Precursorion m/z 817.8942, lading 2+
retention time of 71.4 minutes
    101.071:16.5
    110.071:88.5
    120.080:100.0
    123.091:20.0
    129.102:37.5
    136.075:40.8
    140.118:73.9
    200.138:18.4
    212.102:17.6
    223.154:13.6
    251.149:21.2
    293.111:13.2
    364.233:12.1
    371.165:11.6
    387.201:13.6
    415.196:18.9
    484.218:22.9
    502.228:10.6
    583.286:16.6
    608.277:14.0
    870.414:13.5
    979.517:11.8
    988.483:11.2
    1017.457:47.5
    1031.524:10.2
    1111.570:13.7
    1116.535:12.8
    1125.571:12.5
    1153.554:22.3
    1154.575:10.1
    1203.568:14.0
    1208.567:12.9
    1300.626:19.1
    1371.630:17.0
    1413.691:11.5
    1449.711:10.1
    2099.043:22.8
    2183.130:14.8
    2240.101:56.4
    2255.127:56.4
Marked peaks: 101.071 a1; 110.071 imm(H); 120.080 imm(F); 136.075 imm(Y); 415.196 b4-NH3; 502.228 b5-NH3; 1017.457 y9; 1116.535 y10; 1203.568 y11; 1208.567 b12-NH3; 1371.630 b13-NH3; 1449.711 y13
Assignment: QGVFSVAENGHVYVE
Match confidence: 90%
Alternative assignments: none
Monoisotopic mass: 1633.7736 Da
Matched intensity: 40%
Bonds covered: 4 of 14
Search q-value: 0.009
Protein: Transforming growth factor beta receptor type 3 (TGFBR3, A0A3Q1M0W4)
Observed mass: 1633.774 Da
Order not fixed by the main ion series: Q1-G2, V3-F4, A7-E15

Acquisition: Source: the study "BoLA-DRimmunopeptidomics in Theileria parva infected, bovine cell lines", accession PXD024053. The sample was taken from Bos taurus. Sample preparation did not include digestion with a protease.